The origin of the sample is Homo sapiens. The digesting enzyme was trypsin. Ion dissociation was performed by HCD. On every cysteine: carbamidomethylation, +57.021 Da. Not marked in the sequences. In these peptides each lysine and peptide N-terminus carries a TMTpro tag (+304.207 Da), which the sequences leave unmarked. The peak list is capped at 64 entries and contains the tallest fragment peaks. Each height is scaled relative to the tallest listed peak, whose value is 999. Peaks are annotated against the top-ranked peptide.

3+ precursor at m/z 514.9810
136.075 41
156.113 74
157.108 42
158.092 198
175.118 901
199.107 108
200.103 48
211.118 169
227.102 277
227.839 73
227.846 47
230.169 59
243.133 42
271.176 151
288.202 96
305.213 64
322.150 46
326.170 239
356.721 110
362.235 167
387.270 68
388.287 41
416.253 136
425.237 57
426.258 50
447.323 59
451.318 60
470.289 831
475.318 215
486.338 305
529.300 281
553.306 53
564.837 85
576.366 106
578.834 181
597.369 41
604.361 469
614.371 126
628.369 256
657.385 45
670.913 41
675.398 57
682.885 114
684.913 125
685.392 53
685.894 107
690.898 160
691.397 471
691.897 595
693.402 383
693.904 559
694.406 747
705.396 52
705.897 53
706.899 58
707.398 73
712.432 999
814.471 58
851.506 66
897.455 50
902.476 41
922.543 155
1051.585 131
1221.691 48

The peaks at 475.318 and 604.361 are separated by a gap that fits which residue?
The distance between the peaks is 129.043, which fits the residue mass of glutamate (E), 129.043.

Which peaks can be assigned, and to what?
| m/z | ion |
|---|---|
| 175.118 | y1 |
| 288.202 | y2 |
| 387.270 | y3 |
| 486.338 | y4 |
| 712.432 | y6 |
| 356.721 | y6++ |
| 470.289 | y8++ |
| 362.235 | b1 |
| 475.318 | b2 |
| 604.361 | b3 |
| 675.398 | b4 |
| 416.253 | b5++ |
| 529.300 | b7++ |
| 578.834 | b8++ |
| 628.369 | b9++ |
| 684.913 | b10++ |
| 157.108 | y1-H2O |
| 158.092 | y1-NH3 |
| 271.176 | y2-NH3 |
| 597.369 | y5-H2O |
| 851.506 | y7-NH3 |
| 426.258 | y7-NH3++ |
| 922.543 | y8-NH3 |
| 1051.585 | y9-NH3 |
| 657.385 | b4-H2O |
| 814.471 | b5-NH3 |
| 447.323 | a2 |
| 576.366 | a3 |
| 199.107 | PE-CO internal |
| 227.102 | PE internal |
| 243.133 | LE internal |
| 326.170 | PEV internal |
| 425.237 | PEVV internal |
| 305.213 | cleaved tag |

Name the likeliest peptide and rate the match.
GLEARPEVVLR [99%]